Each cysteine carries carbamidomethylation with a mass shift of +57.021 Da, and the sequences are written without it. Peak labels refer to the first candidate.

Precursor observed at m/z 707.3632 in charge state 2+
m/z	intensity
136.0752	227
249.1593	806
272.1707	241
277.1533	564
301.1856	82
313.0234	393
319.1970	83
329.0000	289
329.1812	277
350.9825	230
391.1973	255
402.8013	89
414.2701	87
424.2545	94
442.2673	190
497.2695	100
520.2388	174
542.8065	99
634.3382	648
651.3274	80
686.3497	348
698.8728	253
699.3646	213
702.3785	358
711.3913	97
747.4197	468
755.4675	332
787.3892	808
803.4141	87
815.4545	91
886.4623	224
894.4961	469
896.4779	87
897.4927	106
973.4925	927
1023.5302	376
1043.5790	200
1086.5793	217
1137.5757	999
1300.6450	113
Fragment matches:
  319.1970 y3
  634.3382 y6
  747.4197 y7
  894.4961 y8
  1023.5302 y9
  1137.5757 y10
  1300.6450 y11
  277.1533 b2
  391.1973 b3
  520.2388 b4
  301.1856 y3-H2O
  249.1593 a2
  136.0752 imm(Y)
Assignment: IYNEFISVQ(+0.98)ATK, 99%
Modifications: deamidation on Q9
Formula: C65H100N14O21
Mass error: -4.9 ppm
Matched intensity: 45%
Bond coverage: 7 of 11
Taxon: Homo sapiens
Measured neutral mass: 1412.712 Da
Stretches of unproven order: S7-Q9, A10-K12

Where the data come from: Source species: Homo sapiens. enzyme=trypsin. Ions fragmented via HCD.